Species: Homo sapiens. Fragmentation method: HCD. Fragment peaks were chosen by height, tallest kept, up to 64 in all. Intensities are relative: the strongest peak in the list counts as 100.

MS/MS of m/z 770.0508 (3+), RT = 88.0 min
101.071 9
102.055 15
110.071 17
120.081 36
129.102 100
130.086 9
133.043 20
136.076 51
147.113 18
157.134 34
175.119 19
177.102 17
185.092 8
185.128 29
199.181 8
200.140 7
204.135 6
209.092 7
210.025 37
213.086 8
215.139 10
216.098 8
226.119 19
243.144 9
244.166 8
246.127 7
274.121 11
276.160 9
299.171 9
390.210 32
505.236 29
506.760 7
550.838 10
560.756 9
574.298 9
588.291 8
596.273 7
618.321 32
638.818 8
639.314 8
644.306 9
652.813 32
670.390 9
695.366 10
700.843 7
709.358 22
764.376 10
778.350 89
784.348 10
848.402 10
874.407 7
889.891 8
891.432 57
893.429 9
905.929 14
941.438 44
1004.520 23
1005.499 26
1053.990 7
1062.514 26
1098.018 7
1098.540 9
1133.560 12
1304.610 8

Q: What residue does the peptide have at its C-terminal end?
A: Arginine, i.e. R.

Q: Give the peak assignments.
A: 101.071 = immonium Q; 102.055 = immonium E; 133.043 = immonium C(cam); 136.076 = immonium Y; 157.134 = a2; 175.119 = y1; 185.128 = b2; 200.140 = int(KA); 216.098 = int(NT); 243.144 = int(NK); 246.127 = int(LC[Carbamidomethyl]-CO); 274.121 = int(LC[Carbamidomethyl]); 299.171 = b3; 390.210 = y3; 505.236 = y4; 506.760 = b9^2+; 588.291 = b10^2+; 618.321 = y5; 644.306 = b11-NH3^2+; 652.813 = b11^2+; 700.843 = b12-NH3^2+; 709.358 = b12^2+; 764.376 = prec-NH3^3+; 778.350 = y6; 848.402 = y13^2+; 874.407 = y7-NH3; 891.432 = y7; 905.929 = y14^2+; 941.438 = y15^2+; 1004.520 = y8; 1005.499 = y16^2+; 1053.990 = y17-NH3^2+; 1062.514 = y17^2+; 1098.018 = y18^2+; 1133.560 = y9; 1304.610 = b11

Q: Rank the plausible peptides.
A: LANKADRDQYELLC[Carbamidomethyl]LDNTR
Est. probability: 99%

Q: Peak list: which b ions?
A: b2, b3, b9, b10, b11 and b12.